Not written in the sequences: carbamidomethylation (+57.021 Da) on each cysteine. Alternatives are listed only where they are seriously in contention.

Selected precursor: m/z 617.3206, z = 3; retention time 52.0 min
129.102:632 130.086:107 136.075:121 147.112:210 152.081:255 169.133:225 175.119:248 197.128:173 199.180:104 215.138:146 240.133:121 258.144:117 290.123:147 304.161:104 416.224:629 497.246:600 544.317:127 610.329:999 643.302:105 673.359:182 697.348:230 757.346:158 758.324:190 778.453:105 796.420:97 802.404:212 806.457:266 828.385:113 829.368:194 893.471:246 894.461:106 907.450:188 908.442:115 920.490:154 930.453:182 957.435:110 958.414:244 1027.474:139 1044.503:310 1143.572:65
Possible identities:
1. RGAPDLPVNQEEKPGSR, 0.99
Modified residues: none | Molecular formula: C77H128N26O27 | Bonds covered: 10 of 16 | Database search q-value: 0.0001 | Protein: Capping protein inhibiting regulator of actin like (Cracdl, E9Q3M9) | Organism: Mus musculus
Assigned peaks: y1 = 175.12; y4 = 416.22; y5 = 544.32; y6 = 673.36; y7 = 802.40; y8 = 930.45; y9 = 1044.50; y10 = 1143.57; b5 = 497.25; b6 = 610.33; b8 = 806.46; b9 = 920.49; y9-NH3 = 1027.47; a8 = 778.45; internal PV-CO = 169.13; internal PV = 197.13; internal EK-H2O = 240.13; internal EK = 258.14

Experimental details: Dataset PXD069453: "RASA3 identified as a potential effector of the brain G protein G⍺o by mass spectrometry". The biological material was derived from Mus musculus. Conditions of this sample: material: whole brain lysate immunoprecipitate; treatment: anti-Gαo IP, GDP; dose: 100 µM nucleotide; extract: gel plug in-gel tryptic digest. The enzyme used for digestion was trypsin. The experiment used Q Exactive Plus as its mass spectrometer.